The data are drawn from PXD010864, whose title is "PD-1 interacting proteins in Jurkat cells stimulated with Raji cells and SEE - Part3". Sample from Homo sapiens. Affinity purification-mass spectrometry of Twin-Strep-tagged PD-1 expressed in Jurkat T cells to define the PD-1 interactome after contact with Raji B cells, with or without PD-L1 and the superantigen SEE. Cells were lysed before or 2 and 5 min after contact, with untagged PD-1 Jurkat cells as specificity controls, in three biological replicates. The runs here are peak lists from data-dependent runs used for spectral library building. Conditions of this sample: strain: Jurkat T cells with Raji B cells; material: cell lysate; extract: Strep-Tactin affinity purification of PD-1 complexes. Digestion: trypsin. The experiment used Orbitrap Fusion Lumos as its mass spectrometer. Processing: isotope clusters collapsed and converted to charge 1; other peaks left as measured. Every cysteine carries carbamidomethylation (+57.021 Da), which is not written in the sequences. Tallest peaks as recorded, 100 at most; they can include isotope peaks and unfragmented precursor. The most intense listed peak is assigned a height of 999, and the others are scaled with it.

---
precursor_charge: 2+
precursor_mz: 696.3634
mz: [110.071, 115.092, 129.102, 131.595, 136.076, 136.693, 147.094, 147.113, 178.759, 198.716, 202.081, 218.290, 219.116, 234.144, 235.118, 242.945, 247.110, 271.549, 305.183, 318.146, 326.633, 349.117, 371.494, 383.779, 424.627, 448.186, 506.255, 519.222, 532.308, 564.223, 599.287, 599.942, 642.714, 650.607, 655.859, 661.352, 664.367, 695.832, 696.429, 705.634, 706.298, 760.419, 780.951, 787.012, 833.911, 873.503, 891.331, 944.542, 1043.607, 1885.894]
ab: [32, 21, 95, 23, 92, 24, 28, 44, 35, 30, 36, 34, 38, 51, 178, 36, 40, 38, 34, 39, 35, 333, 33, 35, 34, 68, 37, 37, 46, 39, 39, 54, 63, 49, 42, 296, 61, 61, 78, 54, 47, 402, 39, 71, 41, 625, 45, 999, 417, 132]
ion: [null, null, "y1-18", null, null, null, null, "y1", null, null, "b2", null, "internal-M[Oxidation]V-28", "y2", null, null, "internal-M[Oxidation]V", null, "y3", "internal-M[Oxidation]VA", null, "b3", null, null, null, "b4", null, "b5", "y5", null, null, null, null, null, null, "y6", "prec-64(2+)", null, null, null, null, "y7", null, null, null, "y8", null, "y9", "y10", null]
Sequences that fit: {"NSM[Oxidation]VALVENLASK": 0.99}
Monoisotopic mass: 1390.7126 Da; Matched intensity: 70%; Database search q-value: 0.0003; Source protein: Unconventional myosin-Ig (MYO1G, B0I1T2); Position in protein: 582-594; Protein's organism: Homo sapiens; Measured neutral mass: 1390.712 Da